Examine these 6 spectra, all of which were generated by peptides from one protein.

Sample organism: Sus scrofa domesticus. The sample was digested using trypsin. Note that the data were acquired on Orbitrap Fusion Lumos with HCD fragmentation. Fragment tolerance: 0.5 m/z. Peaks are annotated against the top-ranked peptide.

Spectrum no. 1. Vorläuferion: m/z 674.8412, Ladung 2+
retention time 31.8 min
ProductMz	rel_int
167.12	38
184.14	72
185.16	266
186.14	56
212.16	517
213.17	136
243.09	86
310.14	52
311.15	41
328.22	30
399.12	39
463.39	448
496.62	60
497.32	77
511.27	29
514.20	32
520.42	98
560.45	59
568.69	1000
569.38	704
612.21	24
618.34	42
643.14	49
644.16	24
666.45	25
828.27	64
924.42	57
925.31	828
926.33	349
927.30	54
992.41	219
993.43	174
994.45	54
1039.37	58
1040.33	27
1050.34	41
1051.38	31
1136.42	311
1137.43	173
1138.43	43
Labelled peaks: 399.12 y3 +VDR[Label:13C(6)15N(4)] | 514.20 y4 +D | 643.14 y5 +E | 828.27 y7 +GQ | 925.31 y8 +P | 463.39 y8 2+ | 1039.37 y9 +N | 520.42 y9 2+ | 1136.42 y10 +P | 568.69 y10 2+ | 618.34 y11 2+ +V | 310.14 b3 +LVP | 167.12 y1-H2O | 511.27 y9-H2O 2+ | 185.16 a2 or y1 | 644.16 y5 iso1 | 926.33 y8 iso1 | 1040.33 y9 iso1 | 1137.43 y10 iso1
Peptide: LVPNPGQEDVDR[Label:13C(6)15N(4)]
Reliability: 99%

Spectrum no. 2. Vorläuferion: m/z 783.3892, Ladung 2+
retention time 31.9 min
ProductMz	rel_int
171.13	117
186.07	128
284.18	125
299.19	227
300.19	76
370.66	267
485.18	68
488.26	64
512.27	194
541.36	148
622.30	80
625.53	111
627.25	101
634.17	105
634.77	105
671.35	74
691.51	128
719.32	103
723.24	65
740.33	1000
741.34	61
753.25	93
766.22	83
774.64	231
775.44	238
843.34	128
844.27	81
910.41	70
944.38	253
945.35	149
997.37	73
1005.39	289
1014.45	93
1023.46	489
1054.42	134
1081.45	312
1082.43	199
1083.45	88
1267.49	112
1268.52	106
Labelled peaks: 284.18 y2 +VR[Label:13C(6)15N(4)] | 671.35 y6 | 843.34 y8 +GD | 944.38 y9 +T | 1081.45 y10 +H | 541.36 y10 2+ | 1267.49 y11 +W | 634.17 y11 2+ | 186.07 b2 +NA | 299.19 b3 +L | 485.18 b4 +W | 622.30 b5 +H | 723.24 b6 +T | 774.64 p-H2O 2+ | 844.27 y8 iso1 | 945.35 y9 iso1 | 1082.43 y10 iso1 | 1268.52 y11 iso1
Peptide: NALWHTGDTASQVR[Label:13C(6)15N(4)]
Reliability: 99%

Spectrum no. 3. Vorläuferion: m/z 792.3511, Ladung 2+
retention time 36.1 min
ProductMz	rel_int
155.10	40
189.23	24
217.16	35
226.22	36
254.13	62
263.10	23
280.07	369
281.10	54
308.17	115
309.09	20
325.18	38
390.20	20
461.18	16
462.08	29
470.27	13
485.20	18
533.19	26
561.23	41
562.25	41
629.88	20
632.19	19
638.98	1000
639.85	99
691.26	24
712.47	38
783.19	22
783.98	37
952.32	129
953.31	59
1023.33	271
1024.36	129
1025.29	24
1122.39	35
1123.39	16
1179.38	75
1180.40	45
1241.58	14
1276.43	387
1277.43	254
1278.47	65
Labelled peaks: 390.20 y4 | 461.18 y5 +A | 562.25 y6 +T | 691.26 y7 +E | 952.32 y9 +C[Carbamidomethyl]T | 1023.33 y10 +A | 1122.39 y11 +V | 1179.38 y12 +G | 1276.43 y13 +P | 638.98 y13 2+ | 712.47 y14 2+ +F | 308.17 b2 +C[Carbamidomethyl]F | 462.08 b4 +PG | 561.23 b5 +V | 632.19 b6 +A | 1123.39 b10 | 280.07 a2 | 533.19 a5 | 783.19 p-H2O 2+ | 953.31 y9 iso1 | 1024.36 y10 iso1 | 1180.40 y12 iso1 | 1277.43 y13 iso1
Peptide: C[Carbamidomethyl]FPGVAC[Carbamidomethyl]TETASGAR
Reliability: 99%

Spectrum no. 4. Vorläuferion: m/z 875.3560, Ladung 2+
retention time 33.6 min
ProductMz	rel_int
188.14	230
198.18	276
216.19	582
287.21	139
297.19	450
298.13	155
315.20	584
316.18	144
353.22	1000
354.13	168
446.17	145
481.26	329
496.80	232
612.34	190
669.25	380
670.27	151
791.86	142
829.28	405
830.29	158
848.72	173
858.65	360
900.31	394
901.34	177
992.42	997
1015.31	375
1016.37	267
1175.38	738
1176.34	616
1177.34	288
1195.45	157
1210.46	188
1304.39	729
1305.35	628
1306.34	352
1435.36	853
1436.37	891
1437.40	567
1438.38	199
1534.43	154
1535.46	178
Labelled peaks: 353.22 y3 +PAR[Label:13C(6)15N(4)] | 481.26 y4 +Q | 612.34 y5 +M | 669.25 y6 +G | 829.28 y7 +C[Carbamidomethyl] | 900.31 y8 +A | 1015.31 y9 +D | 1175.38 y10 +C[Carbamidomethyl] | 1304.39 y11 +E | 1435.36 y12 +M | 1534.43 y13 +V | 216.19 b2 +NT | 315.20 b3 +V | 446.17 b4 +M | 188.14 a2 | 287.21 a3 | 354.13 y3 iso1 | 670.27 y6 iso1 | 830.29 y7 iso1 | 901.34 y8 iso1 | 1016.37 y9 iso1 | 1176.34 y10 iso1 | 1305.35 y11 iso1 | 1436.37 y12 iso1 | 1535.46 y13 iso1
Peptide: NTVMEC[Carbamidomethyl]DAC[Carbamidomethyl]GMQPAR[Label:13C(6)15N(4)]
Reliability: 99%

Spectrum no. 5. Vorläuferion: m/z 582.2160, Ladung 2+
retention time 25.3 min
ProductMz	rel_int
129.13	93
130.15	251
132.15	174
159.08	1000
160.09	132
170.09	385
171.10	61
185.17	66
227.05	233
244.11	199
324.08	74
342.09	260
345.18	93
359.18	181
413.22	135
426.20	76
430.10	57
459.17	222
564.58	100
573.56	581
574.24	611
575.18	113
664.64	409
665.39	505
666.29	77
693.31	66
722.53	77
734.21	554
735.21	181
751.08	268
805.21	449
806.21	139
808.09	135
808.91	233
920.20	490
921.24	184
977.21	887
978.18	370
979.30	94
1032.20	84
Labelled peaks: 185.17 y1 +R[Label:13C(6)15N(4)] | 345.18 y2 +C[Carbamidomethyl] | 459.17 y3 +N | 574.24 y4 +D | 734.21 y5 +C[Carbamidomethyl] | 805.21 y6 +A | 920.20 y7 +D | 977.21 y8 +G | 244.11 b2 +WG | 359.18 b3 +D | 430.10 b4 +A | 979.30 b8 | 227.05 b2-NH3 | 342.09 b3-NH3 | 573.56 p-H2O 2+ | 575.18 y4 iso1 | 735.21 y5 iso1 | 806.21 y6 iso1 | 921.24 y7 iso1 | 978.18 y8 iso1
Peptide: WGDAC[Carbamidomethyl]DNC[Carbamidomethyl]R[Label:13C(6)15N(4)]
Reliability: 99%

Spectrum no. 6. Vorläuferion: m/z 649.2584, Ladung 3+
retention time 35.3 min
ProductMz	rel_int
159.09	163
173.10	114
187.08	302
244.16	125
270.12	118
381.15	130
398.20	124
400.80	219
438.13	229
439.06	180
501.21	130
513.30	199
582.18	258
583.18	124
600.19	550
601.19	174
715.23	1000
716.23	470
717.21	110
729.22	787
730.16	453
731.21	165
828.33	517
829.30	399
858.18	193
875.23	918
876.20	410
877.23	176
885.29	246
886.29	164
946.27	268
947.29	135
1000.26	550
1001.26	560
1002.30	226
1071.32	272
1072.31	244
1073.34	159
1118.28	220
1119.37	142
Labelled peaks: 270.12 y2 +DK[Label:13C(6)15N(2)] | 398.20 y3 +Q | 513.30 y4 +D | 600.19 y5 +S | 715.23 y6 +D | 875.23 y7 +C[Carbamidomethyl] | 438.13 y7 2+ | 946.27 y8 +A | 1118.28 y10 +GD | 582.18 b5 | 729.22 b6 +F | 828.33 b7 +V | 885.29 b8 +G | 1000.26 b9 +D | 1071.32 b10 +A | 381.15 y3-NH3 | 187.08 a2 | 601.19 y5 iso1 | 716.23 y6 iso1 | 730.16 b6 iso1 | 876.20 y7 iso1 | 886.29 b8 iso1 | 947.29 y8 iso1 | 1119.37 y10 iso1
Peptide: DVDHDFVGDAC[Carbamidomethyl]DSDQDK[Label:13C(6)15N(2)]
Reliability: 99%

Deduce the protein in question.
Cartilage oligomeric matrix protein (COMP, A0A8D2BJ94).

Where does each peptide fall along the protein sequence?
NTVMECDACGMQPAR (64-78), CFPGVACTETASGAR (95-109), WGDACDNCR (343-351), DVDHDFVGDACDSDQDK (419-435), LVPNPGQEDVDR (485-496), NALWHTGDTASQVR (653-666).

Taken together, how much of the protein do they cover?
The covered part amounts to 82 of 758 residues (11%).